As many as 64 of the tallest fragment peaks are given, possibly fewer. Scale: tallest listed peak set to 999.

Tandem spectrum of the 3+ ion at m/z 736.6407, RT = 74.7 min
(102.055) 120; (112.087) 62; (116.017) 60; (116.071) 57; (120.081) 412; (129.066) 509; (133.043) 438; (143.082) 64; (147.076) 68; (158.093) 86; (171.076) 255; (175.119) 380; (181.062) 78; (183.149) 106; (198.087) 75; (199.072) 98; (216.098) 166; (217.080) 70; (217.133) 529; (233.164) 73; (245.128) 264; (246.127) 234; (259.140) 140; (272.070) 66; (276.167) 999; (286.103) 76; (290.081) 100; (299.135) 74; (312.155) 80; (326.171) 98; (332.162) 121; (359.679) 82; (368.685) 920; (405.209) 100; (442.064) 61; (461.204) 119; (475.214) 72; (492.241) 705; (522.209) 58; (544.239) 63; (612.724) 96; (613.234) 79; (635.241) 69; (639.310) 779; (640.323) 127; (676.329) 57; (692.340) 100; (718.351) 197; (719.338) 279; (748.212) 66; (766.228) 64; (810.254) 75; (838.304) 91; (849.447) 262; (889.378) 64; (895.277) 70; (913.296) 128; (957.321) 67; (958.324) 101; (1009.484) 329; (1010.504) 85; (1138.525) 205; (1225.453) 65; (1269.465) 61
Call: GASTDPLDFIEC(cam)IPFSETR and an iron(III) ion in place of three protons (+52.911 Da), position not fixed by the fragments
Est. probability: 0.90
Organism: Caulobacter vibrioides
What each peak is:
102.055	E immonium
112.087	R-NH3 immonium
120.081	F immonium
129.066	b2
133.043	C(cam) immonium
158.093	y1-NH3
175.119	y1
198.087	b3-H2O
199.072	int TD-H2O
216.098	b3
217.080	int TD
217.133	int PF-CO
245.128	int PF
259.140	y2-NH3
272.070	int EC(cam)-H2O
276.167	y2
290.081	int EC(cam)
299.135	b4-H2O
326.171	int DPL
332.162	int PFS
359.679	y6-H2O²⁺
368.685	y6²⁺
405.209	y3
461.204	int PFSE
475.214	y4-NH3
492.241	y4
639.310	y5
718.351	y6-H2O
719.338	y6-NH3
810.254	b8
849.447	y7
957.321	b9
1009.484	y8
1138.525	y9

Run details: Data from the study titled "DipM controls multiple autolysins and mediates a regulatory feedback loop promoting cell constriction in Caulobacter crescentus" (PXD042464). The origin of the sample is Caulobacter vibrioides. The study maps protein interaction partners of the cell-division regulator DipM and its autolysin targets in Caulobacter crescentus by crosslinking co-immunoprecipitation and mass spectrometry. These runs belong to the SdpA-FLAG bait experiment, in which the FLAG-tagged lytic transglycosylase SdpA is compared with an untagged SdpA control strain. Conditions of this sample: strain: NA1000 derivative; material: cells; extract: anti-FLAG co-immunoprecipitation after formaldehyde crosslinking. Proteins were subjected to digestion with trypsin. The mass spectrometer used was Q Exactive Plus, with HCD as the fragmentation method.